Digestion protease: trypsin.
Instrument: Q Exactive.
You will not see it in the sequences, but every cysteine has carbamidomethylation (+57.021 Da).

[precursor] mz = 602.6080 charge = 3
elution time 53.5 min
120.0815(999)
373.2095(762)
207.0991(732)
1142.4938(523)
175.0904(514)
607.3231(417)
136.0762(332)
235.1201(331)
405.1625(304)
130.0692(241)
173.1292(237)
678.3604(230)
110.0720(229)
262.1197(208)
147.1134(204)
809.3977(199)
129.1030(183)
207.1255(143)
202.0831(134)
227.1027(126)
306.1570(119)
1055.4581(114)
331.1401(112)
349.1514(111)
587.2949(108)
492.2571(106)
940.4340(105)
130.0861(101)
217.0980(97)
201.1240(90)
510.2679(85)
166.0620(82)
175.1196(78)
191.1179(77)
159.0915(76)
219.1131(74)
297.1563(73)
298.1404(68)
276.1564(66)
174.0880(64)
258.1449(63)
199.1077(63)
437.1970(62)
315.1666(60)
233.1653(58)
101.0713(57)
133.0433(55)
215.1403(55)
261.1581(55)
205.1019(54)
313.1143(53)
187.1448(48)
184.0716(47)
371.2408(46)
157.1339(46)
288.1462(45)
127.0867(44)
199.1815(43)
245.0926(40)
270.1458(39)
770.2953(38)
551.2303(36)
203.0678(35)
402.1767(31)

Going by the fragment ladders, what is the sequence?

Precursor: m/z 602.6080; charge: 3+; neutral mass: 1804.802 Da.

Reading from the C-terminal end, the y series starts at water plus a proton (19.018):
y1 147.1134: +128.0956 = K
y2 276.1564: +129.0430 = E
y3 373.2095: +97.0531 = P
y4 510.2679: +137.0584 = H
y5 607.3231: +97.0552 = P
y6 678.3604: +71.0373 = A
y7 809.3977: +131.0373 = M
y8 940.4340: +131.0363 = M
y9 1055.4581: +115.0241 = D
y10 1142.4938: +87.0357 = S
Remaining mass between the last y ion and MH+: 663.32 = unidentified residues

Partial sequence: (663.32 Da)SDMMAPHPEK.

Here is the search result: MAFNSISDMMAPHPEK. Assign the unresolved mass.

The gap of 663.32 is MAFNSI, calculated 663.305.
Whole peptide: calculated 1804.795 Da, measured 1804.802.

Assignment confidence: 0.99
Identified fragments:
* 147.1134 = y1
* 276.1564 = y2
* 373.2095 = y3
* 510.2679 = y4
* 607.3231 = y5
* 678.3604 = y6
* 809.3977 = y7
* 940.4340 = y8
* 1055.4581 = y9
* 1142.4938 = y10
* 551.2303 = b5
* 129.1030 = y1-H2O
* 130.0861 = y1-NH3
* 258.1449 = y2-H2O
* 130.0692 = y2-NH3 2+
* 492.2571 = y4-H2O
* 175.0904 = a2
* 173.1292 = internal SI-CO
* 174.0880 = internal NS-CO
* 184.0716 = internal NS-H2O
* 191.1179 = internal AF-CO
* 199.1077 = internal PE-CO
* 201.1240 = internal SI
* 202.0831 = internal NS
* 203.0678 = internal SD
* 207.1255 = internal PH-CO
* 219.1131 = internal AF
* 227.1027 = internal PE
* 235.1201 = internal PH
* 262.1197 = internal FN
* 297.1563 = internal NSI-H2O
* 306.1570 = internal APH
* 315.1666 = internal NSI
* 331.1401 = internal FNS-H2O
* 349.1514 = internal FNS
* 437.1970 = internal MAPH
* 110.0720 = immonium H
* 120.0815 = immonium F